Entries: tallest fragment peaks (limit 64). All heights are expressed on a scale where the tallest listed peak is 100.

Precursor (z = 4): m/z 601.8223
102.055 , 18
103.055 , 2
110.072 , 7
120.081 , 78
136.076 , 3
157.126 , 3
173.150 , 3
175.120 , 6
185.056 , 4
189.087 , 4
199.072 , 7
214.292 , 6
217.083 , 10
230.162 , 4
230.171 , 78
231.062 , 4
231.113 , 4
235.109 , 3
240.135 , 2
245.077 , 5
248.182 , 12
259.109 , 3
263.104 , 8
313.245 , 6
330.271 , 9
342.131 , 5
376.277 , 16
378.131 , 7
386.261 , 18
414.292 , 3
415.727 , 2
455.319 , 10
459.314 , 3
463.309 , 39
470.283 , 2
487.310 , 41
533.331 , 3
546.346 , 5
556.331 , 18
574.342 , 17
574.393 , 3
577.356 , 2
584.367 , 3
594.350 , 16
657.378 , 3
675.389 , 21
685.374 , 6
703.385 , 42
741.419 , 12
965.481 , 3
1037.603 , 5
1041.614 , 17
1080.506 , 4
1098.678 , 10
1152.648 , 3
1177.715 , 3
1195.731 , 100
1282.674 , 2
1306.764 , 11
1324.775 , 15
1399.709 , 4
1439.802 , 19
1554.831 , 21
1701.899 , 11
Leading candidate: [TMT6plex]-KESEFDDEPK[TMT6plex]FMSK[TMT6plex] 50% / K[TMT6plex]ESEFDDEPK[TMT6plex]FMSK[TMT6plex] 45%
Observed mass: 2403.260 Da
Peaks accounted for (top candidate): 376.277: y1, 463.309: y2, 594.350: y3, 741.419: y4, 1098.678: y5, 1195.731: y6, 1324.775: y7, 1439.802: y8, 1554.831: y9, 1701.899: y10, 487.310: b2, 574.342: b3, 703.385: b4, 965.481: b6, 1080.506: b7, 1177.715: y6-H2O, 1306.764: y7-H2O, 470.283: b2-NH3, 556.331: b3-H2O, 685.374: b4-H2O, 330.271: a1, 459.314: a2, 546.346: a3, 675.389: a4, 189.087: ES-CO internal, 199.072: ES-H2O internal, 217.083: ES internal, 231.062: DD internal, 235.109: FD-CO internal, 245.077: DE internal, 263.104: FD internal, 342.131: DEP internal, 378.131: FDD internal, 455.319: PK[TMT6plex] internal, 584.367: EPK[TMT6plex] internal, 102.055: Imm-E, 120.081: Imm-F, 230.171: whole tag

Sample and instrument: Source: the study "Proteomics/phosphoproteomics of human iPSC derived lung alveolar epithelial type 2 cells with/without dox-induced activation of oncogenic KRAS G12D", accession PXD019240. This one is from Homo sapiens. The sample: strain: iPSC line with NKX2-1 GFP and SFTPC tdTomato reporters; material: iPSC-derived alveolar epithelial type 2 cells; genotype: doxycycline-inducible KRAS G12D in AAVS1; extract: whole proteome; tmt mix: doxycycline vs vehicle. Proteolysis was carried out with trypsin. Spectra were acquired on Q Exactive HF-X. Processing: isotope clusters collapsed and converted to charge 1; other peaks left as measured.